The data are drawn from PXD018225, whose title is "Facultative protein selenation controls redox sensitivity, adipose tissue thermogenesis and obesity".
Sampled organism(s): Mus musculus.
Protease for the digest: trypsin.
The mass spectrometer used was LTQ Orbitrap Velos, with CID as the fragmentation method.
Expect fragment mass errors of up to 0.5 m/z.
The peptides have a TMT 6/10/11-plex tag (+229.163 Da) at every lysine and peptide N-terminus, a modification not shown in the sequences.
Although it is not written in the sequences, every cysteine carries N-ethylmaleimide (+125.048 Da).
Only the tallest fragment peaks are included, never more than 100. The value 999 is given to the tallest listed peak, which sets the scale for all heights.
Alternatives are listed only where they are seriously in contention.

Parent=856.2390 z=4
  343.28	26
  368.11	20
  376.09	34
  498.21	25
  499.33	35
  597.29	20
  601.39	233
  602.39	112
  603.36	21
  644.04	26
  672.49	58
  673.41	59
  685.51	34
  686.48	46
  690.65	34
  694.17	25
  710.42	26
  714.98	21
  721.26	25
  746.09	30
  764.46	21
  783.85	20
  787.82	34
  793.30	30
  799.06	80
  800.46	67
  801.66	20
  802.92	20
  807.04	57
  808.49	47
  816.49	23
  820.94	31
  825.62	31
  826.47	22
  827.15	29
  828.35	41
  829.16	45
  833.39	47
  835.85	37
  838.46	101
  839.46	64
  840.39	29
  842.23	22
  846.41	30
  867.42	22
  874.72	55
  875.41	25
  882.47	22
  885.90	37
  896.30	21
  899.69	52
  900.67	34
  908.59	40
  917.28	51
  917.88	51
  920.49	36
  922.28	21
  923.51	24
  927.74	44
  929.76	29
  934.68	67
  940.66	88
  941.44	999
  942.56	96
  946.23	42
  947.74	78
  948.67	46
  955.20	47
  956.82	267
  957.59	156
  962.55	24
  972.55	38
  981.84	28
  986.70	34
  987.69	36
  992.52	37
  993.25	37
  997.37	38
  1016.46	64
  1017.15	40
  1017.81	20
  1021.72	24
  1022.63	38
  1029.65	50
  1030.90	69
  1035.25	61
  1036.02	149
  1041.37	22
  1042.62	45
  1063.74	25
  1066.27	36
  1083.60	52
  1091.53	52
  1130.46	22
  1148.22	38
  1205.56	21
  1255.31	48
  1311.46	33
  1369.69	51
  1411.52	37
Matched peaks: 601.39 = y4 | 672.49 = y5 +A | 800.46 = y6 +Q | 956.82 = b15++ | 602.39 = y4 isotope | 801.66 = y6 isotope
Putative peptide: GAKGEVSAPDLEVSLPGVEVDIQAPGAK with an M+1 precursor (55%)
Observed mass: 3420.927 Da (M+1 peak)